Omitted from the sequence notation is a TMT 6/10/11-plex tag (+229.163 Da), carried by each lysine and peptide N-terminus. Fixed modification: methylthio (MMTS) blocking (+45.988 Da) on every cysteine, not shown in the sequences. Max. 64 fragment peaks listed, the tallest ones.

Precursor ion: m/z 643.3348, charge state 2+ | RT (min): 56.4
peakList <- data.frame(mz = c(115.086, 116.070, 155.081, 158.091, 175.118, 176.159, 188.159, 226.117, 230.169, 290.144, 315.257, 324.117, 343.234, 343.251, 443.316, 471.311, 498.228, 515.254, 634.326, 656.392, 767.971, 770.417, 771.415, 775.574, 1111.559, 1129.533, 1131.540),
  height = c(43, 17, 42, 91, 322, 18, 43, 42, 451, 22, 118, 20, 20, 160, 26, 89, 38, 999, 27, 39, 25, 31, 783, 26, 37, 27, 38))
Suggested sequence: IQGQDPQDR
Confidence in the match: confident, 99%
Modified residues: only the fixed ones
Formula: C50[13C]4H89N16[15N]O19
Precursor mass error: -5.8 ppm
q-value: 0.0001
Stretches of unproven order: G3-Q4, P6-Q7
What each peak is: 158.091 -> y1-NH3, 175.118 -> y1, 226.117 -> int(PQ), 230.169 -> intact tag, 290.144 -> y2, 315.257 -> a1, 343.251 -> b1, 443.316 -> a2, 471.311 -> b2, 498.228 -> y4-NH3, 515.254 -> y4, 634.326 -> precursor-H2O++, 656.392 -> b4, 771.415 -> b5, 1111.559 -> b8

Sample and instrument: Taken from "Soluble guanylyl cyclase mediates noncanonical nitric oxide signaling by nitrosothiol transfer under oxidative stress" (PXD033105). The study's record names Mus musculus and Rattus norvegicus. Enzyme: trypsin. The data come from Q Exactive HF.